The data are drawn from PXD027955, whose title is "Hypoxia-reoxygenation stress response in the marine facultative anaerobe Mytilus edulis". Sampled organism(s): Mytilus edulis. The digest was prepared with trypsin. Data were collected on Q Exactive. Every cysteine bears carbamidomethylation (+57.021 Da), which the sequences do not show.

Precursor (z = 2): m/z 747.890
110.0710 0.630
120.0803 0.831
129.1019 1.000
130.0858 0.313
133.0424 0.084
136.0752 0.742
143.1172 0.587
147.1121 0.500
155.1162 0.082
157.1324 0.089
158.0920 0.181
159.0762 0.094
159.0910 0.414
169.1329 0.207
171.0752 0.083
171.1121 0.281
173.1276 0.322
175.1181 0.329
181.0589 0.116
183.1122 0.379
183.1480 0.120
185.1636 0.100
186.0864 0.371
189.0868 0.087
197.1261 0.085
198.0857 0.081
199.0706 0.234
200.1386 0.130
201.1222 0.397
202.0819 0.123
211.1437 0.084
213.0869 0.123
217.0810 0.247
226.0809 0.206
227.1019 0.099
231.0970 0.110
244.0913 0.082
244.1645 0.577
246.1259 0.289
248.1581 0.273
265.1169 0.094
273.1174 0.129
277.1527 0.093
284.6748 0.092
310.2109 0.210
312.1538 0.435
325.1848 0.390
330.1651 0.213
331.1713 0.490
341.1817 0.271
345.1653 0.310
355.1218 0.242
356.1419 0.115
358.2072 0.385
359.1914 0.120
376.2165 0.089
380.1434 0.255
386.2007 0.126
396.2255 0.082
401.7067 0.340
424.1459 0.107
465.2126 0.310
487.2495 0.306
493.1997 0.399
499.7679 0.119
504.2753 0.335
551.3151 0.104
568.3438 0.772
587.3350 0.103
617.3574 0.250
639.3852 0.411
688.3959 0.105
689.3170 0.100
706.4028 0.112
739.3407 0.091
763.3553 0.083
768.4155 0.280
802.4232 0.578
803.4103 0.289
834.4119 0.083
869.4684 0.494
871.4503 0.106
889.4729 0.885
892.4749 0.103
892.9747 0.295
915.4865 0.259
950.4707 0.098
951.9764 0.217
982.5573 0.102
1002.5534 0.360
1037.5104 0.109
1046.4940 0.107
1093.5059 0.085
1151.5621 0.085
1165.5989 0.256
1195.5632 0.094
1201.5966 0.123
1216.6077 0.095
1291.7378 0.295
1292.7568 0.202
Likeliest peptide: LSEYLSNAIQQTK (99%)
Mods: none
Explained intensity: 32%
Cleavages seen: 10 of 12
Precursor neutral mass: 1493.765 Da
Peak identities:
y1-H2O 129.1019
y8 889.4729
Y immonium 136.0752
y1 147.1121
b3-H2O 312.1538
b2 201.1222
y3-H2O 358.2072
b2-H2O 183.1122
y9 1002.5534
y4 504.2753
a2 173.1276
y1-NH3 130.0858
y4-NH3 487.2495
y2 248.1581
internal-SEY 380.1434
y5 617.3574
b3 330.1651
internal-SNA 273.1174
internal-LSNA 386.2007
y3-NH3 359.1914
y8-H2O 871.4503
y6 688.3959
y3 376.2165